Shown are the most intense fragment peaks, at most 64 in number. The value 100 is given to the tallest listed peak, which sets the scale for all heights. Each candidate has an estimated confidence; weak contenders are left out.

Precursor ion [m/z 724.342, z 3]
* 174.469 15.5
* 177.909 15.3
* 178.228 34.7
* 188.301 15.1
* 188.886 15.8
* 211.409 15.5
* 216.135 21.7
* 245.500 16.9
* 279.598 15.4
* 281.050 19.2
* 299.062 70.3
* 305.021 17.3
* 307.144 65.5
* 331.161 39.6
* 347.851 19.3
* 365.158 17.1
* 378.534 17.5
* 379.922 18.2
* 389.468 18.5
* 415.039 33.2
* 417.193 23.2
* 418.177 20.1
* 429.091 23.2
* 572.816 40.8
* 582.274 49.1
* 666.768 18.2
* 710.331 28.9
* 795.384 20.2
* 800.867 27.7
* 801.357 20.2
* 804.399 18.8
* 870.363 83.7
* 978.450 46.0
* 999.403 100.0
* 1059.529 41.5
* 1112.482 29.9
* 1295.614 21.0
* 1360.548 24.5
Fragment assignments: 307.144 y2, 582.274 y4, 710.331 y5, 870.363 y6, 999.403 y7, 1112.482 y8, 978.450 y15^2+, 216.135 b2, 331.161 b3, 1059.529 b9, 795.384 b13^2+, 417.193 y3-18, 418.177 y3-17
Best match: SKDIQKEETIEC[+57.0215]QFQC[+57.0215]K, probability 99%
Mods: carbamidomethylation on C12 and carbamidomethylation on C16 | Elemental formula: C90H147N25O33S2 | Calculated mass: 2170.0035 Da | Explained intensity: 50% | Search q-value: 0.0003 | Protein match: LCCL domain-containing protein (PBANKA_1300700, A0A509API0) | Location: 1592-1608 | Protein's organism: Plasmodium berghei | Neutral mass: 2170.004 Da

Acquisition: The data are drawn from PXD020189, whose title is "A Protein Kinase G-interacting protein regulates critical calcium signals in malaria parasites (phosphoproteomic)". Sample source (organism): Plasmodium berghei ANKA. Proteins separated by SDS-PAGE, 180-220 kDa band excised, in-gel trypsin digestion, TiO2 then Fe-NTA phosphopeptide enrichment; nanoLC C18 90 min gradient, Orbitrap Fusion Lumos DDA with HCD. Digest: trypsin. For these measurements the instrument was Orbitrap Fusion Lumos.